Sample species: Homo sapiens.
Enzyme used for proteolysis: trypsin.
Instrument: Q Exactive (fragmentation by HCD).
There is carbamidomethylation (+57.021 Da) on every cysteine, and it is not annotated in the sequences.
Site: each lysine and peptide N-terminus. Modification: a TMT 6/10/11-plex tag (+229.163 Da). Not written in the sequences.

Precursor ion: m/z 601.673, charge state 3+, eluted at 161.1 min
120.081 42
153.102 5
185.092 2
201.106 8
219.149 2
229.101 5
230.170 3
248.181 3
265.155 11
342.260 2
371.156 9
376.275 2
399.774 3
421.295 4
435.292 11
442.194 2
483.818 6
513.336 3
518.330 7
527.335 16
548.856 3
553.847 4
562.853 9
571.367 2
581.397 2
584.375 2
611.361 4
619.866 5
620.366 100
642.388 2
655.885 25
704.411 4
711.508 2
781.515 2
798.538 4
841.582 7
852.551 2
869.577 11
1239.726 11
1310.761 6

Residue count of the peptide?
Number of residues: 15.

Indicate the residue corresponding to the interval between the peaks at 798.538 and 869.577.
A residue mass of 71.037, that of alanine (A), matches the observed gap of 71.039.

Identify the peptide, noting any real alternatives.
RVIISAPSADAPMFV (0.99)

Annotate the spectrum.
- imm(F), 120.081
- internal PS, 185.092
- internal PM-CO, 201.106
- internal PM, 229.101
- tag ion, 230.170
- y2, 265.155
- internal PSAD, 371.156
- b5++, 399.774
- b6++, 435.292
- internal PSADA, 442.194
- b7++, 483.818
- b8-H2O++, 518.330
- b8++, 527.335
- b9-H2O++, 553.847
- b9++, 562.853
- b3-NH3, 581.397
- b10-H2O++, 611.361
- b10++, 620.366
- b11++, 655.885
- b12++, 704.411
- b4, 711.508
- b5-NH3, 781.515
- b5, 798.538
- a6, 841.582
- b6-NH3, 852.551
- b6, 869.577
- b10, 1239.726
- b11, 1310.761

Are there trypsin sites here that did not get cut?
1 skipped, after R1.